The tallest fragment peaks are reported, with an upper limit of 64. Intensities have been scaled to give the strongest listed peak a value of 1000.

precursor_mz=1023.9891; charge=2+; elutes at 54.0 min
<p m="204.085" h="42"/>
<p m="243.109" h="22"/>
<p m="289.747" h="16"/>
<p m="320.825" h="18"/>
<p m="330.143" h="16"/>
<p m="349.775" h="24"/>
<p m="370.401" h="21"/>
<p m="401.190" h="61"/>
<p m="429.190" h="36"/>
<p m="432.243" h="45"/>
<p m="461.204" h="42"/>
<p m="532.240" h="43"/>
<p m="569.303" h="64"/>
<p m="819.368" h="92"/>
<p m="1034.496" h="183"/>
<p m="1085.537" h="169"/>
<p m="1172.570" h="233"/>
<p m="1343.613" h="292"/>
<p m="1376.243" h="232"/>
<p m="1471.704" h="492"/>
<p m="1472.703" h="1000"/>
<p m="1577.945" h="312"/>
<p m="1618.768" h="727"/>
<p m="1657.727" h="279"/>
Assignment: GANWFGLESSGC[Carbamidomethyl]VLHGLDK - 0.90
Modifications: carbamidomethylation on C12
Chemical formula: C90H135N25O28S
Precursor error: +0.4 ppm
Explained intensity: 41%
Observed mass: 2045.964 Da
Residues the ladder does not order: G1-N3, G6-E8, S10-L14, G16-K19
Peak annotations: 1618.77 y15 | 1471.70 y14 | 1172.57 y11 | 1085.54 y10 | 569.30 y5 | 401.19 a4 | 432.24 y4 | 429.19 b4 | 243.11 b3

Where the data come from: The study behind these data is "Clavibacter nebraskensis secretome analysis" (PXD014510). Sample from Clavibacter nebraskensis NCPPB 2581. Sample conditions: material: bacterial secretome; strain: DOAB232 (weakly aggressive); medium: tomato xylem sap (non-host). Proteins were proteolysed with trypsin. Spectra from Q Exactive.